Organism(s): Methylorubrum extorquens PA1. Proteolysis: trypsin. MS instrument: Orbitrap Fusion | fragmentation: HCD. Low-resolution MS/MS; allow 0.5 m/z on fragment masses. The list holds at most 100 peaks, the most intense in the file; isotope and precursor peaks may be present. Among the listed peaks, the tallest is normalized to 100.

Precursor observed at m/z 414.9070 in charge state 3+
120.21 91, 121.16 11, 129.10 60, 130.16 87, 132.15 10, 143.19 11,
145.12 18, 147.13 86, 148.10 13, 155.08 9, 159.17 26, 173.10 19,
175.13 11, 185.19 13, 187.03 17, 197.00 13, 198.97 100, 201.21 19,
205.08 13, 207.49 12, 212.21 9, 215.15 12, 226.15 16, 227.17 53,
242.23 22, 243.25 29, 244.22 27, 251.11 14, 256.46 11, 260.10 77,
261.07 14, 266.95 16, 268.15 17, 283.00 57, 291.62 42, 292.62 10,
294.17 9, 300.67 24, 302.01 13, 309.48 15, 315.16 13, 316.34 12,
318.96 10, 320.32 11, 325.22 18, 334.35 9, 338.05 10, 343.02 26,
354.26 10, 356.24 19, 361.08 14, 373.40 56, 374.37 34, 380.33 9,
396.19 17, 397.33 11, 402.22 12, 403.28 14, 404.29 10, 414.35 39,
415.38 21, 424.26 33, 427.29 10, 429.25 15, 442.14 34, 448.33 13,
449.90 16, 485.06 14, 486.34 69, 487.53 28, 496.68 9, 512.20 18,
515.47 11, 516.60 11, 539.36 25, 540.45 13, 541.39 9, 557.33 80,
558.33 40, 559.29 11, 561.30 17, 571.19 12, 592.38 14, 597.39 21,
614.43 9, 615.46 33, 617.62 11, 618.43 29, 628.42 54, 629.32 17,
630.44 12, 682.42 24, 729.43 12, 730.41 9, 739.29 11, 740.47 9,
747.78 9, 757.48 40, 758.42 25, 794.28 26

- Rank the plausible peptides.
  ERGVDAEILLK, probability 99%

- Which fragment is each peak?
  147.13: y_1
260.10: y_2
373.40: y_3
486.34: y_4
615.46: y_5
442.14: b_4
628.42: b_6
757.48: b_7
129.10: y_1-H2O
424.26: b_4-H2O
557.33: b_5 or y_10++
487.53: y_4 iso1
629.32: b_6 iso1
758.42: b_7 iso1

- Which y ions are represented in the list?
  y1, y2, y3, y4 and y5.